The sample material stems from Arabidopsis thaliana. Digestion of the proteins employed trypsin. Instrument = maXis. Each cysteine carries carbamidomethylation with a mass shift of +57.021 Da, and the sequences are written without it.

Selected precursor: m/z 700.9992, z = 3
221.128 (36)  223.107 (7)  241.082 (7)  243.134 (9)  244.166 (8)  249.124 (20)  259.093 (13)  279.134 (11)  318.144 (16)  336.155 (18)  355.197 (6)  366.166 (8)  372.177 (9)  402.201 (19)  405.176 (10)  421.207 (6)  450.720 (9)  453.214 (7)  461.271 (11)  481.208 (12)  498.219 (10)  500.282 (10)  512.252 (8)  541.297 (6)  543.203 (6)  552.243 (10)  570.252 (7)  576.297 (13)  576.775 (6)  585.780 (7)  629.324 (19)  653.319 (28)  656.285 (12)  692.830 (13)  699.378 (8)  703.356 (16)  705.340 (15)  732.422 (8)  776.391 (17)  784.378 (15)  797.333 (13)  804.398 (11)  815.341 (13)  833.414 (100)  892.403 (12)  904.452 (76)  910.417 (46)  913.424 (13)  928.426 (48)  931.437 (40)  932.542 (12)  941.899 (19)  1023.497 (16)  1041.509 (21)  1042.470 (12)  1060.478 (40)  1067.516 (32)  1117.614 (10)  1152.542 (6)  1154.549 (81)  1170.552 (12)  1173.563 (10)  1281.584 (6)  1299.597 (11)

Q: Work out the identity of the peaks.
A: 241.082 b2-H2O, 259.093 b2, 355.197 EKP internal, 372.177 LEE internal, 461.271 y4, 498.219 b4-H2O, 512.252 b9-H2O++, 543.203 PEDSN internal, 576.297 y5, 576.775 b10-H2O++, 585.780 b10++, 656.285 PEDSNI internal, 705.340 y6, 784.378 y7-H2O, 797.333 b7-H2O, 815.341 b7, 910.417 b8-H2O, 913.424 y8-H2O, 928.426 b8, 931.437 y8, 1023.497 b9-H2O, 1041.509 b9, 1042.470 y9-H2O, 1060.478 y9, 1152.542 b10-H2O, 1170.552 b10, 1173.563 y10, 1281.584 b11-H2O, 1299.597 b11

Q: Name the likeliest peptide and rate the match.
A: EEEKPDSILEEPEDSNIK
Certainty: 99%

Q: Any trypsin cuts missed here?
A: It has none.

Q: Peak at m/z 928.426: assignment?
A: The m/z 928.426 peak is b8, meaning the first 8 residues (EEEKPDSI), charge 1+.

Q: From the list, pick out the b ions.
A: b2, b7, b8, b9, b10 and b11.

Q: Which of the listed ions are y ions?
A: y4, y5, y6, y8, y9 and y10.